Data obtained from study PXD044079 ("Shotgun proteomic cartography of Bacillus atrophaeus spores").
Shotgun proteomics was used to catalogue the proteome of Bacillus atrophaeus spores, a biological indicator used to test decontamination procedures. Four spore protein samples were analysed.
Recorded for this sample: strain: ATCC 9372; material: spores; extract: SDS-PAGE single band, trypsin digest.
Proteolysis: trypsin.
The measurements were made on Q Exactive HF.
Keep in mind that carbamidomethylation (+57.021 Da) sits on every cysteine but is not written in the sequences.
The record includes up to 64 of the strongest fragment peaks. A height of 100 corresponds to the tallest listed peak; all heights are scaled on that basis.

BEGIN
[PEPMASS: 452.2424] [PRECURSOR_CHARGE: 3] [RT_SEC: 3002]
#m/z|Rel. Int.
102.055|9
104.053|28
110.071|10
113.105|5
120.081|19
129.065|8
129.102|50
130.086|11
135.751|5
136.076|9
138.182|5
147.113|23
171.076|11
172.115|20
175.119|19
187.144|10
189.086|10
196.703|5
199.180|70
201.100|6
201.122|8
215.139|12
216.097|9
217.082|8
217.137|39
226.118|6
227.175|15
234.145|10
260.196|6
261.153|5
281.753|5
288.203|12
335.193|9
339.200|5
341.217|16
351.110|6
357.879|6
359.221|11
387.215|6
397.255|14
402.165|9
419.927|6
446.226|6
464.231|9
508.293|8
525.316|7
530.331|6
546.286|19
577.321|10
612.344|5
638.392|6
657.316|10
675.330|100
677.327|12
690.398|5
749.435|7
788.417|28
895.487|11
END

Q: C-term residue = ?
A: Lysine, K.

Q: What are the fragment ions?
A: immonium E = 102.055, immonium M = 104.053, immonium H = 110.071, y1-H2O = 129.102, y1-NH3 = 130.086, y1 = 147.113, a2 = 217.137, y2 = 260.196, y3 = 397.255, y4-NH3 = 508.293, y4 = 525.316, y10^2 = 612.344, y5 = 638.392, y6-NH3 = 749.435, y7 = 895.487

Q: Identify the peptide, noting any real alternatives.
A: MLTNEQLQHLK
Match confidence: 99%
Other possibilities: none found